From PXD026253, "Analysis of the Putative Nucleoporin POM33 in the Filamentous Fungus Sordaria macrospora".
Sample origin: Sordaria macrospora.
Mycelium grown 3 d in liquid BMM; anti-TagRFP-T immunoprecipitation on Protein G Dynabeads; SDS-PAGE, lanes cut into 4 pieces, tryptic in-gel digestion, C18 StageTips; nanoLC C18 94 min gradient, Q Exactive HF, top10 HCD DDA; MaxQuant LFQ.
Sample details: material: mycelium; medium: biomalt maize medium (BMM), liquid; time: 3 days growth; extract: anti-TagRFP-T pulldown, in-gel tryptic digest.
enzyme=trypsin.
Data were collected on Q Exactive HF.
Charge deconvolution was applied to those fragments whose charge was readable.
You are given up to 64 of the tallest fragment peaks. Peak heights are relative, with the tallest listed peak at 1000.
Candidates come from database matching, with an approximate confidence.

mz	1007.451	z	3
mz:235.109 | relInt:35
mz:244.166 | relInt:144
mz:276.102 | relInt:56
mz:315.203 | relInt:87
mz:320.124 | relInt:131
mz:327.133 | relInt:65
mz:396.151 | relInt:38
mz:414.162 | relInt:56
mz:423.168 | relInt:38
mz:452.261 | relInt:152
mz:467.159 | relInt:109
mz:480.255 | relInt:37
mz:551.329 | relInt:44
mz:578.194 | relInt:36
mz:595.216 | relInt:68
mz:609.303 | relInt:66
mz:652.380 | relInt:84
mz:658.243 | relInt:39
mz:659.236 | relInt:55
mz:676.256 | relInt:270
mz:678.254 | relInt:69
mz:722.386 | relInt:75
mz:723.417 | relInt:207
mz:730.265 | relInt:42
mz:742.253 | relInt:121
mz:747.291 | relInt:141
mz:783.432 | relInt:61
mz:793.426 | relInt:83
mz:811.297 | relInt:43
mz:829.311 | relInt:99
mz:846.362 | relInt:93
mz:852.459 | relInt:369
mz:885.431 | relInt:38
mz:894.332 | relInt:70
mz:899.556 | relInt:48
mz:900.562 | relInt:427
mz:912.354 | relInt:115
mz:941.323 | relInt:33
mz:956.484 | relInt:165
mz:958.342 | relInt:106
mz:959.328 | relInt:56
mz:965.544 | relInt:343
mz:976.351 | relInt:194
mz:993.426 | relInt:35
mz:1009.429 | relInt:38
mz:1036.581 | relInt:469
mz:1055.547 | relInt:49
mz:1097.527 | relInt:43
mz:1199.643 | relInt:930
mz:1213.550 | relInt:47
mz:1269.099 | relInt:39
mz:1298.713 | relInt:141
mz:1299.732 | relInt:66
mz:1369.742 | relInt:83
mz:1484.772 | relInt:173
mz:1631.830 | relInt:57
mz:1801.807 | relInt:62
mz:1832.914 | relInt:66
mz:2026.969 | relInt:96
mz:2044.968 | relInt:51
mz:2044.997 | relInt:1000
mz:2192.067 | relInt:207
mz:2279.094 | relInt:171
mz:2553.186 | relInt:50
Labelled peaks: 235.109 = int SF; 244.166 = y2; 276.102 = int M(ox)Q; 315.203 = y3; 320.124 = b3; 327.133 = int PDN; 414.162 = int PDNS; 423.168 = int FM(ox)Q; 452.261 = y4; 467.159 = b4; 551.329 = y5; 578.194 = b5-17; 595.216 = b5; 652.380 = y6; 676.256 = int PDNSFD; 678.254 = b6-64; 723.417 = y7; 742.253 = b6; 852.459 = y8; 912.354 = b8-64; 958.342 = b8-18; 959.328 = b8-17; 965.544 = y9; 976.351 = b8; 1036.581 = y10; 1199.643 = y11; 1269.099 = y23-17^2; 1298.713 = y12; 1369.742 = y13; 1484.772 = y14; 1631.830 = y15; 1832.914 = y17; 2026.969 = y19-18; 2044.997 = y19; 2192.067 = y20; 2279.094 = y21
Best hit: GDFM(ox)QM(ox)SFPDNSFDAVYAIEATVHAPK - 99%
Modifications: oxidation on M4 and oxidation on M6
Formula: C134H194N32O44S2
Matched intensity: 75%
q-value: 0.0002
Taxon: Sordaria macrospora
Residues the ladder does not order: G1-F3, P9-D10, N11-S12, P26-K27